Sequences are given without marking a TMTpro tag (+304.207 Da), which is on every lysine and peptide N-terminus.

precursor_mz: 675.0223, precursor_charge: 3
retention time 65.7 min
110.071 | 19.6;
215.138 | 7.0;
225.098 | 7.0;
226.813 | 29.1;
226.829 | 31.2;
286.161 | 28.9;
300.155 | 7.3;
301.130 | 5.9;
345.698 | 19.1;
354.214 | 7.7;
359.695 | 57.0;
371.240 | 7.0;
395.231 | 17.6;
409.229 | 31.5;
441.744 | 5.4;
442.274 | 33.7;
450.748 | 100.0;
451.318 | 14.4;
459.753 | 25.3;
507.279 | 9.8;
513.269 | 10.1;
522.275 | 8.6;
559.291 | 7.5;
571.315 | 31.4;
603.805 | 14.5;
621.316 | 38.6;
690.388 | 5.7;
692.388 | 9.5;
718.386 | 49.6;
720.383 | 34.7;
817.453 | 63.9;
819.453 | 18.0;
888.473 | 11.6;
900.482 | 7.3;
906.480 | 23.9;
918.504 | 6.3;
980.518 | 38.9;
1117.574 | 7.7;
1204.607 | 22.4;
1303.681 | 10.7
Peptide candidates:
  SDNVVSHYVFEAPVR [99%]
Modifications: only the fixed ones
Matched intensity: 69%
Bond coverage: 11 of 14
Observed mass: 2022.045 Da
Labelled peaks:
mz,ion
817.453,y7
359.695,y6++
718.386,y6
980.518,y8
621.316,b3
720.383,b4
442.274,y4
409.229,y7++
571.315,y5
286.161,y5++
906.480,b6
1204.607,y10
110.071,imm(H)
819.453,b5
603.805,b8++
888.473,b6-H2O
1303.681,y11
513.269,b7-H2O++
507.279,b2
692.388,a4
522.275,b7++
1117.574,y9
354.214,y3-NH3
559.291,y9++
225.098,SH internal
371.240,y3
301.130,HY internal

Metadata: Proteins were subjected to digestion with trypsin. MS used: Orbitrap Fusion Lumos.